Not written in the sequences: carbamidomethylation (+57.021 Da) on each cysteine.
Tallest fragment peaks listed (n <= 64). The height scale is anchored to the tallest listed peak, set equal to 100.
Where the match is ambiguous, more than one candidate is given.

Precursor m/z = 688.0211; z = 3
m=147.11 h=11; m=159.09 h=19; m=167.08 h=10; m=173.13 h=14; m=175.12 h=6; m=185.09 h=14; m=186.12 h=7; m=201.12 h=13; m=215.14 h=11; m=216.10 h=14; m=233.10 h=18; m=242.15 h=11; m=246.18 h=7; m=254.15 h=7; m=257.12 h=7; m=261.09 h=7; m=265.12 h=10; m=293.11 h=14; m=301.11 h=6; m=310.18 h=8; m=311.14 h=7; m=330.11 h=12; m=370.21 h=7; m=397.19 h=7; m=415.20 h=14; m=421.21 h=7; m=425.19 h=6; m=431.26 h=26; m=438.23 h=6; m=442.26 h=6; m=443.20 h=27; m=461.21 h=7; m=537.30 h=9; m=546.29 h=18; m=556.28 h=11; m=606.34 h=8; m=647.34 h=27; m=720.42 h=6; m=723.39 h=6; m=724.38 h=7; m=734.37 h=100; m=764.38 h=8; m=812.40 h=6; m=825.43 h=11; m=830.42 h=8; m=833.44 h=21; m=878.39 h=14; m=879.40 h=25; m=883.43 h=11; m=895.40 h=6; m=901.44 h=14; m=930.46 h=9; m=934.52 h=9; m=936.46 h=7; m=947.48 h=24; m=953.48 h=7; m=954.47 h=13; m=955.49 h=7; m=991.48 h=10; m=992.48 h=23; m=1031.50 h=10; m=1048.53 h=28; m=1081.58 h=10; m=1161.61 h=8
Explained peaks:
734.37 → y7
1048.53 → y10
647.34 → y6
443.20 → b4-18
431.26 → y4
947.48 → y9
833.44 → y8
546.29 → y5
233.10 → a2
173.13 → int(SL-28)
216.10 → int(TN)
901.44 → b8
201.12 → int(SL)
330.11 → b3-18
242.15 → int(LQ)
883.43 → b8-18
147.11 → y1
215.14 → int(LT)
556.28 → b5-18
1031.50 → y10-17
930.46 → y9-17
1161.61 → y11
830.42 → b7
246.18 → y2
257.12 → int(QQ)
261.09 → b2
461.21 → b4
370.21 → int(LQQ)
301.11 → int(DGQ)
812.40 → b7-18
Proposed sequence: EMSLLQQALTNVSTDGQVK, probability 99%
Modifications: none; Chemical formula: C86H148N24O32S; Precursor error: +0.1 ppm; Matched intensity: 60%; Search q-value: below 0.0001; Source protein: Pilus assembly protein PilM (B9G79_10940, A0A1Z3N9A0); Taxon: Bdellovibrio bacteriovorus; Measured neutral mass: 2061.041 Da; Residues whose order the peaks leave open: E1-M2, S3-L4, L5-Q7, G16-Q17

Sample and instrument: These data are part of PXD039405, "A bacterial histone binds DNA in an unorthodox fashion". Sample details: organism: Bdellovibrio bacteriovorus; material: cells; extract: whole cell extract; method: Q Exactive, HCD, 120 min gradient. The protease used was trypsin. These are HCD spectra.